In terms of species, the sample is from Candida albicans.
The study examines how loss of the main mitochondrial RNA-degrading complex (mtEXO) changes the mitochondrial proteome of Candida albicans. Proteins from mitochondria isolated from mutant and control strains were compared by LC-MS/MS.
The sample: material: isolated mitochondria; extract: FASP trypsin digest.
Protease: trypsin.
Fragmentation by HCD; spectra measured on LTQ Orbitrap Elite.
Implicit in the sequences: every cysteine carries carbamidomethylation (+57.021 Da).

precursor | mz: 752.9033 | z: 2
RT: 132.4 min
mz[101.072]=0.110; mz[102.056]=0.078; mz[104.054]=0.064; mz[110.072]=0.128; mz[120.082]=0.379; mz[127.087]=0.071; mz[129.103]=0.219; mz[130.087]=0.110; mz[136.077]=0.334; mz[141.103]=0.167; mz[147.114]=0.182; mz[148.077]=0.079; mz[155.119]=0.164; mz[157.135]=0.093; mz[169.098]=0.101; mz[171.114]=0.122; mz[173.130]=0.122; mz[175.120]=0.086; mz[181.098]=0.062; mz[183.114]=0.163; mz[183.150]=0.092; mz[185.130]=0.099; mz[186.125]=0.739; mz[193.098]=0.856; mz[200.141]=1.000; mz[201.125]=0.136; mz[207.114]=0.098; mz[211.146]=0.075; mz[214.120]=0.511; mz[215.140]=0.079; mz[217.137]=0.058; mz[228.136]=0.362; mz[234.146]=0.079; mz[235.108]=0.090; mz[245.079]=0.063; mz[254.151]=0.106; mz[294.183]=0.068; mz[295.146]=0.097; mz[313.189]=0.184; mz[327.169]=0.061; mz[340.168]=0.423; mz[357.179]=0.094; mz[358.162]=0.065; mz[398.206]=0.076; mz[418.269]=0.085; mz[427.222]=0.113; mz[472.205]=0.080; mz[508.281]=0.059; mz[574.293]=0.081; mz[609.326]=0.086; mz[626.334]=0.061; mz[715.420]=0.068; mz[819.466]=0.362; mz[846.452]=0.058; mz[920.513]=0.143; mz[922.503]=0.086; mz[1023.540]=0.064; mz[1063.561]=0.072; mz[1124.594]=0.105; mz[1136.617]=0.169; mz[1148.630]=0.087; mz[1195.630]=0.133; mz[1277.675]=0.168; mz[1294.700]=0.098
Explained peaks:
ion	m/z
y(1) +K	147.114
y(4) +DFV	508.281
y(5) +T	609.326
y(7) +PL	819.466
y(8) +T	920.513
y(10) +DL	1148.630
y(11) +E	1277.675
b(2) +NI	228.136
b(3) +E	357.179
b(4) +D	472.205
y(1)-H2O	129.103
y(1)-NH3	130.087
a(2)	200.141
IED internal	358.162
DLTP internal	427.222
PLTDF internal	574.293
imm E	102.056
imm F	120.082
Top candidate: NIEDLTPLTDFVK
Posterior probability: 99%
Modified residues: none
Formula: C68H109N15O23
Theoretical neutral mass: 1503.7821 Da
Error: +6.6 ppm
Intensity explained: 35%
Bonds covered: 8 of 12
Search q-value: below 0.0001
Protein's organism: Candida albicans
Precursor neutral mass: 1503.792 Da
Residues whose order the peaks leave open: N1-I2, P7-L8, D10-V12